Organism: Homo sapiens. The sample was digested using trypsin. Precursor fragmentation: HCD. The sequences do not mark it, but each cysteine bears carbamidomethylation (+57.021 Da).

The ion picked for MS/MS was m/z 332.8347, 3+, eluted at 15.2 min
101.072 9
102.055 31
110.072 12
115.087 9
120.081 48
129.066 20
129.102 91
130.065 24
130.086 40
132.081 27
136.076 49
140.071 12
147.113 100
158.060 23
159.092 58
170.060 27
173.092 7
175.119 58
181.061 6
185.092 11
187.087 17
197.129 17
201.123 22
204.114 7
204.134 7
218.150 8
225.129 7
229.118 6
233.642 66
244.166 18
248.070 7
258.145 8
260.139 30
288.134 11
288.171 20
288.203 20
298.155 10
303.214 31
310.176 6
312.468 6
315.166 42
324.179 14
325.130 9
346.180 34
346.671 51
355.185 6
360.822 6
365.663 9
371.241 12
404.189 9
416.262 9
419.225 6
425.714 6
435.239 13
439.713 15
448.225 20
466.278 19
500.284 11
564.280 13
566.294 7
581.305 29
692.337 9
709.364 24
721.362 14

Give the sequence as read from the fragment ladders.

The uncharged mass of the precursor at m/z 332.8347 (3+) is 995.482 Da.

We read the y series from the C-terminus, starting from water plus a proton (19.018):
y1 175.119: +156.101 = R
y2 303.214: +128.095 = K
y3 466.278: +163.064 = Y
y4 581.305: +115.027 = D
y5 709.364: +128.059 = Q
Between the last y ion and the whole peptide (MH+): 287.13 = perhaps M + R, or T + W (order unknown)

Combined: <gap 287.13>QDYKR. These steps give only the mass of each gap.

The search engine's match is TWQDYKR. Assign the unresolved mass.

TW accounts for the 287.13 gap (calc. 287.127).
Whole peptide: calculated 995.482 Da, measured 995.482.

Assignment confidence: very strong, 99%
Ion assignments: 175.119 y1 +R, 303.214 y2 +K, 466.278 y3 +Y, 233.642 y3^2+, 581.305 y4 +D, 709.364 y5 +Q, 355.185 y5^2+, 448.225 y6^2+ +W, 288.134 b2 +TW, 225.129 y3-NH3^2+, 564.280 y4-NH3, 692.337 y5-NH3, 346.180 y5-H2O^2+, 346.671 y5-NH3^2+, 439.713 y6-NH3^2+, 260.139 a2, 101.072 Q immonium, 136.076 Y immonium, 159.092 W immonium